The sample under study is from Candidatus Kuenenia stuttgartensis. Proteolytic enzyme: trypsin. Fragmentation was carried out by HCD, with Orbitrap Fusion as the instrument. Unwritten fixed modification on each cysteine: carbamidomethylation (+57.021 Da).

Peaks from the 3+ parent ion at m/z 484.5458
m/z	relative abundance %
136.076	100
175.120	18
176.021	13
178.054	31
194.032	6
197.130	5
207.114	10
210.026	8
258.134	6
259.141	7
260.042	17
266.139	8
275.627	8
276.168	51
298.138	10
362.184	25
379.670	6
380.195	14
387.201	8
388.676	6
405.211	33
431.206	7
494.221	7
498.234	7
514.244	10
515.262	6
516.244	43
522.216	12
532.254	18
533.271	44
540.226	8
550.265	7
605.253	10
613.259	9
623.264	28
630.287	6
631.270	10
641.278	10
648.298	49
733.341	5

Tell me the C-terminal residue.
Arginine [R].

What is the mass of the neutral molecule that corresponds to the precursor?
Applying (m/z − 1.00728) × 3 yields 1450.616 Da.

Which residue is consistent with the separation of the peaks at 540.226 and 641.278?
The spacing of 101.052 matches threonine (T), whose residue mass is 101.048.

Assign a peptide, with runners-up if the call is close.
- ELHCTYDQETR: secure

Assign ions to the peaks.
175.12 [y1], 276.17 [y2], 405.21 [y3], 533.27 [y4], 648.30 [y5], 605.25 [y9^2], 380.20 [b3], 540.23 [b4], 641.28 [b5], 259.14 [y2-NH3], 387.20 [y3-H2O], 515.26 [y4-H2O], 516.24 [y4-NH3], 258.13 [y4-H2O^2], 630.29 [y5-H2O], 631.27 [y5-NH3], 362.18 [b3-H2O], 522.22 [b4-H2O], 623.26 [b5-H2O], 136.08 [imm Y]

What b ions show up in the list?
b3, b4 and b5.

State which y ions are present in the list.
y1, y2, y3, y4, y5 and y9.

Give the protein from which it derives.
Glutamine--tRNA ligase (glnS, A0A6G7GWY6, Kuenenia stuttgartiensis), residues 438 to 448.